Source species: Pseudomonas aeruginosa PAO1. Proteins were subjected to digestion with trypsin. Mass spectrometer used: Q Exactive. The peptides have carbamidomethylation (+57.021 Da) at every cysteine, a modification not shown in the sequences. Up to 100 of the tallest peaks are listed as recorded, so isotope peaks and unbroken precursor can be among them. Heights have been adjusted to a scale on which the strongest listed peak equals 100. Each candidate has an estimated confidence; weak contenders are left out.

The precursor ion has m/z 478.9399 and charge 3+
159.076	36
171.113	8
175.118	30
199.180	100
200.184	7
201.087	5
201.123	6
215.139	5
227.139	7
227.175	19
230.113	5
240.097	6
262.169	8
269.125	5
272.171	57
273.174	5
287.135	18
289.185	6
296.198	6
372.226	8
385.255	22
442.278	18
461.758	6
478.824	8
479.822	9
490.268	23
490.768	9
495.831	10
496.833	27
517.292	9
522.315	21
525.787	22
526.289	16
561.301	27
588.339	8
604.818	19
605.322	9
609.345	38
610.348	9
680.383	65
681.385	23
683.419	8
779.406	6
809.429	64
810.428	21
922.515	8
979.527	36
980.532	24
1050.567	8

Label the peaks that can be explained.
175.118 [y1] | 272.171 [y2] | 385.255 [y3] | 522.315 [y4] | 609.345 [y5] | 680.383 [y6] | 809.429 [y7] | 922.515 [y8] | 461.758 [y8^2+] | 979.527 [y9] | 490.268 [y9^2+] | 561.301 [y11^2+] | 604.818 [y12^2+] | 227.175 [b2] | 1050.567 [b11] | 525.787 [b11^2+] | 296.198 [b3-18] | 199.180 [a2] | 159.076 [int(SA)] | 171.113 [int(GL)] | 201.087 [int(EA)] | 201.123 [int(LS)] | 230.113 [int(SAA)] | 287.135 [int(SAAG)] | 200.184 [a2 13C] | 273.174 [y2 13C] | 490.768 [y9^2+ 13C] | 526.289 [b11^2+ 13C] | 605.322 [y12^2+ 13C] | 610.348 [y5 13C] | 681.385 [y6 13C] | 810.428 [y7 13C] | 980.532 [y9 13C]

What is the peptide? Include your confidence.
LLSAAGLEASHLPR, 99%

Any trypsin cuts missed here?
Count: 0.

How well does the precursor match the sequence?
Since the calculated m/z is 478.9403, the error works out to -0.8 ppm.